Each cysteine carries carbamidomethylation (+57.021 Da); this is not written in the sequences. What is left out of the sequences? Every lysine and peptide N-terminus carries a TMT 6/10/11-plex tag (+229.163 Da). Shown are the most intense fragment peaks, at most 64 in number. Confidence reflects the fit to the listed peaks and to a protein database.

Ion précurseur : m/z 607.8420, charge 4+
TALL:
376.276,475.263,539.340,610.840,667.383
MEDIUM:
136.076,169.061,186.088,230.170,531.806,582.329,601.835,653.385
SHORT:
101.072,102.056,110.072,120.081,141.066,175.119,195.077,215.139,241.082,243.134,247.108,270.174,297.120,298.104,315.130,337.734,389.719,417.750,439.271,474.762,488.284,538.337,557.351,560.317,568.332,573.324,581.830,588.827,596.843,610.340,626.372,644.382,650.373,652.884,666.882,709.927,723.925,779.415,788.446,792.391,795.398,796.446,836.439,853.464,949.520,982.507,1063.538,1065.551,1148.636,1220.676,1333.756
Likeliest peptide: SKCDITGLIEGQEYK
Confidence: very high, 99%
Modifications: only the fixed ones
Formula: C98[13C]12H181N22[15N]3O33S
Explained intensity: 77%
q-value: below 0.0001
Protein: Titin (Ttn, A2ASS6)
Location: 17041-17055
Protein's organism: Mus musculus
Neutral mass: 2427.339 Da
Residues whose order the peaks leave open: S1-K2, Q12-E13
Assignments: 101.072 = imm Q, 102.056 = imm E, 136.076 = imm Y, 186.088 = GQ internal, 215.139 = IT internal, 230.170 = cleaved tag, 243.134 = IE internal, 270.174 = y2^2, 297.120 = EGQ-H2O internal, 315.130 = EGQ internal, 337.734 = b2^2, 376.276 = y1, 389.719 = y4-H2O^2, 417.750 = b3^2, 475.263 = b4^2, 531.806 = b5^2, 539.340 = y2, 573.324 = b6-H2O^2, 582.329 = b6^2, 601.835 = b7-H2O^2, 610.840 = b7^2, 650.373 = y3-H2O, 667.383 = b8^2, 723.925 = b9^2, 779.415 = y4-NH3, 788.446 = b10^2, 796.446 = y4, 836.439 = y5-NH3, 853.464 = y5, 949.520 = b4, 982.507 = y6, 1220.676 = b7, 1333.756 = b8

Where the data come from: Source species: Mus musculus. The proteins had been digested by trypsin. MS/MS acquired on Q Exactive HF.